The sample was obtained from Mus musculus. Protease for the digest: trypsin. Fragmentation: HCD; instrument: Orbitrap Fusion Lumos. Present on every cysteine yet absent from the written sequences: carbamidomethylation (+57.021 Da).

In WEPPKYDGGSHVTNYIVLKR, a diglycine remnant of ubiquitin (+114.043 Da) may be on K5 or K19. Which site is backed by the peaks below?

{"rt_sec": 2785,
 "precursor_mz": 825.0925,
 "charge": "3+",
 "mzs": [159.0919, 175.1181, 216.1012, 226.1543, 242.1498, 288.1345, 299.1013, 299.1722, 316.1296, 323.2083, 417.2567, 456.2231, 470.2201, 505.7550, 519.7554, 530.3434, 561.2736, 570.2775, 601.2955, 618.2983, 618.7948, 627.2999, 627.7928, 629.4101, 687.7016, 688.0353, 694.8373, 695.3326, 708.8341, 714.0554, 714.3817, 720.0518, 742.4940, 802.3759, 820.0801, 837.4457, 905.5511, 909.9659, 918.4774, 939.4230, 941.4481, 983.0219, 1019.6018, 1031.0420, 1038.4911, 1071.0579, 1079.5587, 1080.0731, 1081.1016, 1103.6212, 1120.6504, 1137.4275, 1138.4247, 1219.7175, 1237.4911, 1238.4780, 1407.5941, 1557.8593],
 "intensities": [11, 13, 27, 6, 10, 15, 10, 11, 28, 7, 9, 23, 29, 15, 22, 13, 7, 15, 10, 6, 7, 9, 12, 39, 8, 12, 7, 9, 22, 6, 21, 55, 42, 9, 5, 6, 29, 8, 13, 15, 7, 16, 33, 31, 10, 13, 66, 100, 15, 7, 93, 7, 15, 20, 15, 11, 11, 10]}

Ion evidence (y4 at 629.4101, y5 at 742.4940 and y8 at 1120.6504) fits K19, not K5. It is on K19, making the peptide WEPPKYDGGSHVTNYIVLK[GG]R.

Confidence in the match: near certain
Fragment annotation: Imm-W (159.0919), y1 (175.1181), int. PK (226.1543), a2 (288.1345), b2 (316.1296), int. PPK (323.2083), y2 (417.2567), y3 (530.3434), int. PPKYD (601.2955), b11^2+ (627.7928), y4 (629.4101), y17^3+ (687.7016), y17^3+ 13C (688.0353), y18^3+ (720.0518), y5 (742.4940), y6 (905.5511), y15-NH3^2+ (909.9659), y15^2+ (918.4774), y7 (1019.6018), y17^2+ (1031.0420), y18-NH3^2+ (1071.0579), y18^2+ (1079.5587), y8-NH3 (1103.6212), y8 (1120.6504), y9 (1219.7175), y13 (1557.8593)